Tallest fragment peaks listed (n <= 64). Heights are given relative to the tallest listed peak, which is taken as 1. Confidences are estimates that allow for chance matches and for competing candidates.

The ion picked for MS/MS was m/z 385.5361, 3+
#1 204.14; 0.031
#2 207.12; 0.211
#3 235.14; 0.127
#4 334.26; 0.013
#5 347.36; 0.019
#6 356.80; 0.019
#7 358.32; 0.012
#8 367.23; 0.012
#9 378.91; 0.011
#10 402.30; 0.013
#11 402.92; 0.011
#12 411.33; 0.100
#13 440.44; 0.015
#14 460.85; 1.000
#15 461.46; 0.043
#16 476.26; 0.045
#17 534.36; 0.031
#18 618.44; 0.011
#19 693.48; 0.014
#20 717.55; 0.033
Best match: SFVQAFRDGK
ID confidence: 99%
Other possibilities: none in contention
Modified residues: none
Mass error: -1.3 ppm
Explained intensity: 87%
Bond coverage: 4 of 9
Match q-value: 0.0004
Measured neutral mass: 1153.586 Da
Order not fixed by the main ion series: Q4-D8, G9-K10
Interpreted peaks: 204.14 (y2), 207.12 (a2), 235.14 (b2), 411.33 (y7++), 460.85 (y8++), 476.26 (b8++), 534.36 (y9++)

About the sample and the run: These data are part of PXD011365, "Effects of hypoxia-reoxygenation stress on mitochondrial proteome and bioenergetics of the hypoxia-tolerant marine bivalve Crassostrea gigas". Sample: Magallana gigas. The protein sample was treated with trypsin for digestion. Peptides were fragmented with CID. Fragments were measured at unit resolution, so match them within 0.5 m/z.